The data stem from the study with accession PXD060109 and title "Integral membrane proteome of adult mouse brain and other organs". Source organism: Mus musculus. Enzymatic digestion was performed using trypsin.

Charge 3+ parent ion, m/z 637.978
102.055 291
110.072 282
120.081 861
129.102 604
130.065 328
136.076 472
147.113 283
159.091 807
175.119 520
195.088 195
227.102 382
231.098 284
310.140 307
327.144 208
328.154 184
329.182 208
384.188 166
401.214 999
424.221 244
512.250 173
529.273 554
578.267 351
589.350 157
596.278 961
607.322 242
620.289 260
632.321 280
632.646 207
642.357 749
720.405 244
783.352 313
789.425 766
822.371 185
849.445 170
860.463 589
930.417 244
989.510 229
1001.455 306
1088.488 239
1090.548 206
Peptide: GHSSVGAPETEAFLQPER
Conf.: 99%
Modified residues: none | Formula: C82H126N24O29 | Monoisotopic mass: 1910.9123 Da | Matched intensity: 58% | Stretches of unproven order: G1-H2, S3-A7, P8-E9, P16-E17
Identified fragments:
| m/z | ion |
|---|---|
| 102.055 | E immonium |
| 110.072 | H immonium |
| 120.081 | F immonium |
| 175.119 | y1 |
| 195.088 | b2 |
| 227.102 | int PE |
| 231.098 | int ET |
| 384.188 | y3-NH3 |
| 401.214 | y3 |
| 512.250 | y4-NH3 |
| 529.273 | y4 |
| 578.267 | b7-H2O |
| 596.278 | b7 |
| 642.357 | y5 |
| 789.425 | y6 |
| 822.371 | b9 |
| 860.463 | y7 |
| 989.510 | y8 |
| 1090.548 | y9 |
Likely also present: WSAFYEEQSK, charge 2, m/z 637.79; its peaks: y1 147.113, y5 620.289, y6 783.352, y7 930.417, y8 1001.455, y9 1088.488